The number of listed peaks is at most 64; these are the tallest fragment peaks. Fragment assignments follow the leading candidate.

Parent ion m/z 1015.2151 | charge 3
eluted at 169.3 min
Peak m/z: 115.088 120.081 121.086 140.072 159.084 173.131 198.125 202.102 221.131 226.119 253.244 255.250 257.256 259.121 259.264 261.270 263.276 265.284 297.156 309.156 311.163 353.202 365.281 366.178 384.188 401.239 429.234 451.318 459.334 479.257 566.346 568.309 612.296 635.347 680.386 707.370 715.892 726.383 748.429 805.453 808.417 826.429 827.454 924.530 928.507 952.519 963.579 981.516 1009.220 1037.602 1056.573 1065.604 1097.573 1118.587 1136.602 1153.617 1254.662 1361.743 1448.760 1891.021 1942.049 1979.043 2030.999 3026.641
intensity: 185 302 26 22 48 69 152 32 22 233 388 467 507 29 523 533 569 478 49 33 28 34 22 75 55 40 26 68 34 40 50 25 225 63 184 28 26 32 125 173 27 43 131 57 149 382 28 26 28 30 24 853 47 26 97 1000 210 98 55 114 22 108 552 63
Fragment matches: 451.318 y1, 566.346 y2, 680.386 y3, 827.454 y4, 928.507 y5, 1056.573 y6, 1153.617 y7, 1254.662 y8, 1979.043 y15, 635.347 b3, 748.429 b4, 805.453 b5, 952.519 b6, 1065.604 b7, 1361.743 b10, 1891.021 b15, 1136.602 y7-NH3, 568.309 y7-H2O²⁺, 981.516 y15-NH3²⁺, 924.530 a6, 1037.602 a7, 1009.220 precursor-H2O³⁺, 198.125 PQ-CO internal, 226.119 PQ internal, 297.156 PQA internal, 384.188 PQAS internal, 429.234 SIDL internal, 612.296 PQASID internal, 120.081 immonium F, 121.086 immonium F iso1
First choice: (tmtpro)-SWGLGFLPQASIDLTPQTFNDK(tmtpro) (prob. 0.99)
Mods: a TMTpro tag on the N-terminus and a TMTpro tag on K22
Elemental formula: C128[13C]14H217N29[15N]4O40
Calculated mass: 3042.6312 Da
Precursor mass error: -2.5 ppm
Explained intensity: 50%
Backbone bonds with an ion: 14 of 21
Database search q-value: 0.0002
Stretches of unproven order: S1-G3, P8-A10, S11-L14

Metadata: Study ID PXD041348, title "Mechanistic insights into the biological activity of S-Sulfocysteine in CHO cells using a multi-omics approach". Species: Cricetulus griseus. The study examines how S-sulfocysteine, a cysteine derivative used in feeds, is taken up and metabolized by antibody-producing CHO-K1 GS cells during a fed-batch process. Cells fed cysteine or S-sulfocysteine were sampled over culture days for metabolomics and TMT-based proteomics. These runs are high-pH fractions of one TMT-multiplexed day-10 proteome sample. Recorded for this sample: run type: fraction series; strain: CHO-K1 GS; material: cells; extract: tryptic peptides, high pH reversed-phase fraction; fraction: fraction 4. The sample was digested using trypsin. Mass spectrometer: timsTOF Pro.